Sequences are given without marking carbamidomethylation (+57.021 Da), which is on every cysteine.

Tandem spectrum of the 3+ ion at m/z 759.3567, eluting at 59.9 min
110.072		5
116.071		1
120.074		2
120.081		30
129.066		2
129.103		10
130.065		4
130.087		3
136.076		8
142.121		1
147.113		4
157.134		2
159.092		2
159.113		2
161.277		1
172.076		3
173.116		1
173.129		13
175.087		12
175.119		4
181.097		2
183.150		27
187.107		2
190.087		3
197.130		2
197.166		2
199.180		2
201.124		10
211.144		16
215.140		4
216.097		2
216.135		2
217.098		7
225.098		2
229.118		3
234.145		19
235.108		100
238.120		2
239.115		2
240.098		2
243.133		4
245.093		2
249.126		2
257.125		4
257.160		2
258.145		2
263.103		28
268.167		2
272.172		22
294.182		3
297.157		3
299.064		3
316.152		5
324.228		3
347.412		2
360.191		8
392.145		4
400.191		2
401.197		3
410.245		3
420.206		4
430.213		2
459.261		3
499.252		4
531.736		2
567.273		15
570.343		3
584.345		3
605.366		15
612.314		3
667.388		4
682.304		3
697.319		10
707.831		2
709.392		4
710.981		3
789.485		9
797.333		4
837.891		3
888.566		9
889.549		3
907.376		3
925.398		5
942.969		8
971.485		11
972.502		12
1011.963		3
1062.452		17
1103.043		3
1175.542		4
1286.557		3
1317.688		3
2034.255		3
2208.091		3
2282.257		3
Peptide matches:
1. DFEPILEQQIHQDDFGESK with an M+1 precursor, 85%
2. anything else, 15%
Mods: none
Explained intensity: 54%
Source protein: Elongator complex protein 1 (ELP1, O95163)
Taxon: Homo sapiens
Precursor neutral mass: 2275.048 Da (M+1 peak)
Residues the ladder does not order: D1-F2, P4-Q9, G16-E17
Fragment matches:
110.07  imm. H
120.08  imm. F
129.10  y1-18
130.09  y1-17
147.11  y1
183.15  internal PI-28
211.14  internal PI
215.14  internal LE-28
216.14  y2-18
234.15  y2
235.11  a2
243.13  internal LE
245.09  b2-18
257.13  internal QQ
263.10  b2
324.23  internal PIL
392.15  b3
420.21  y4
499.25  internal LEQQ
531.74  y9^2
567.27  y5
682.30  y6
709.39  internal PILEQQ
797.33  y7
907.38  y8-18
925.40  y8
1062.45  y9
1175.54  y10
1286.56  y11-17

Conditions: The sample material stems from Homo sapiens. The enzyme used for digestion was trypsin. The fragments were produced by HCD.